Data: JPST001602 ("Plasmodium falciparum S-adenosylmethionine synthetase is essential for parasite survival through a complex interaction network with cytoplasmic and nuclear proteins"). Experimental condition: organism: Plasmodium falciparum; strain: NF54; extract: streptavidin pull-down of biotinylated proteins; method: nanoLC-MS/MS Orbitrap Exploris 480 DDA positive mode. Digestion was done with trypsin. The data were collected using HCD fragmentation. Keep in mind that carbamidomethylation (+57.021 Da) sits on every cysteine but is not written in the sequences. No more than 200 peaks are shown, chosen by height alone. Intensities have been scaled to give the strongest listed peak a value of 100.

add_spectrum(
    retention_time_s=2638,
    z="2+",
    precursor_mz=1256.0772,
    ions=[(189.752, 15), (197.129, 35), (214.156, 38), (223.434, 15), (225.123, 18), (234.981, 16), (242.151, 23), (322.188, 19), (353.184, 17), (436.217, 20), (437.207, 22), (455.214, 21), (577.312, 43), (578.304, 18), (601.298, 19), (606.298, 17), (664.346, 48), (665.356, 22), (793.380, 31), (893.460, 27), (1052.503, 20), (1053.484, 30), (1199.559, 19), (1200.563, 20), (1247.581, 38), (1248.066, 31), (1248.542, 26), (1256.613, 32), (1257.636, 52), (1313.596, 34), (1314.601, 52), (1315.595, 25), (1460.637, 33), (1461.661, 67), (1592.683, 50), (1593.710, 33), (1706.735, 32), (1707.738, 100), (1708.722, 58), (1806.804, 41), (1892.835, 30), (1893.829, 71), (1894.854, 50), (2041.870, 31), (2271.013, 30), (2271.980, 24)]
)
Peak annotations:
322.188	y_2
577.312	y_5
664.346	y_6
793.380	y_7
1199.559	y_10
1313.596	y_11
1706.735	y_14
1892.835	y_16
242.151	b_2
225.123	b_2-NH3
353.184	b_3-H2O
455.214	b_4-NH3
601.298	b_5-H2O
214.156	a_2
1200.563	y_10+i
1314.601	y_11+i
1315.595	y_11+2i
Leading candidate: QIETFSVDMFNFCVESPSAFR (99%)
Modified residues: only the fixed ones
Precursor mass error: +6.1 ppm
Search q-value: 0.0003
Measured neutral mass: 2510.140 Da